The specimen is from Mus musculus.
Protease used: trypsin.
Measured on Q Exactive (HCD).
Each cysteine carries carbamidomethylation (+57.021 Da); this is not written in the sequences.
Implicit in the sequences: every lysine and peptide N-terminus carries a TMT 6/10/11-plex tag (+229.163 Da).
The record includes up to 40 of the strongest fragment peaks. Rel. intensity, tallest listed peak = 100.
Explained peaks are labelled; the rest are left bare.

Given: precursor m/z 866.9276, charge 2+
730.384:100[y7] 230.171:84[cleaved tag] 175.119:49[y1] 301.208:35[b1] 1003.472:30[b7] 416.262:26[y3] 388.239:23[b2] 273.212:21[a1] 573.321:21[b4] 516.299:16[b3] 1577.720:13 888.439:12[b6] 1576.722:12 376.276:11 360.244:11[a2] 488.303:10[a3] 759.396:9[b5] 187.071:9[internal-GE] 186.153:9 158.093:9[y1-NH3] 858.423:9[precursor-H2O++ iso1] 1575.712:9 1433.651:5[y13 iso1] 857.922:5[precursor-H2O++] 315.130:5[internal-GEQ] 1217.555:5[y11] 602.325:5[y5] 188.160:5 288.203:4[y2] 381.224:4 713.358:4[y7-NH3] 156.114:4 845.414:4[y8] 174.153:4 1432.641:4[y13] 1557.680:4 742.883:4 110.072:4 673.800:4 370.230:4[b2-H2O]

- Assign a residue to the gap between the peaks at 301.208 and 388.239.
  The distance between the peaks is 87.031, which fits the residue mass of serine (S), 87.032.

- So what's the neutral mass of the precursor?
  Using (m/z − 1.00728) × 2, the mass is 1731.841 Da.

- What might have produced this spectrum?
  ASQGWEDGAGEQLR
How sure: firm
Lower-ranked matches: nothing close

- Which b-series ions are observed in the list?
  b1, b2, b3, b4, b5, b6 and b7.

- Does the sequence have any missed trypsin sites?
  No missed sites.